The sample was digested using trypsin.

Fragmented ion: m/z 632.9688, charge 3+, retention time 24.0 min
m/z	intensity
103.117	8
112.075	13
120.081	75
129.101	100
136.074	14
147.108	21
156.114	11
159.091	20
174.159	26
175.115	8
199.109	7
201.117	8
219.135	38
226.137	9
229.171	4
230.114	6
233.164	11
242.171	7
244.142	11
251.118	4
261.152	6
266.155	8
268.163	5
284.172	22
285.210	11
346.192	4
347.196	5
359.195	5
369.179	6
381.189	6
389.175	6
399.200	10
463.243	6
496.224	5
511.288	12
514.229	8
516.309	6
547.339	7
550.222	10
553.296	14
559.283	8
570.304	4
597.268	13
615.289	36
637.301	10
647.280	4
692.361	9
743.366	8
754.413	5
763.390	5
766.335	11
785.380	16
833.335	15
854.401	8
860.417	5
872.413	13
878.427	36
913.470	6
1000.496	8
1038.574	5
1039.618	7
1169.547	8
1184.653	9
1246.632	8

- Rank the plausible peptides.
  KIFTSDADFSGITDDHK, 99%

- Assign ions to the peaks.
  y2+ at 284.172; y3+ at 399.200; y4+ at 514.229; y7+ at 785.380; y8+ at 872.413; b6+ at 692.361; b7+ at 763.390; b8+ at 878.427; b11+ at 1169.547; y3-H2O+ at 381.189; y5-H2O+ at 597.268; y8-H2O+ at 854.401; b8-H2O+ at 860.417; SGIT internal at 359.195; imm. F at 120.081

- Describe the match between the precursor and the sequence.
  The deviation from the calculated m/z of 632.9707 is -2.9 ppm.

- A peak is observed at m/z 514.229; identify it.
  Identity of m/z 514.229: y4+ - the last 4 residues (DDHK), charge 1+.

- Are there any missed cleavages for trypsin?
  Yes, 1; the enzyme did not cut after K1.

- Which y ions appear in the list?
  y2, y3, y4, y7 and y8.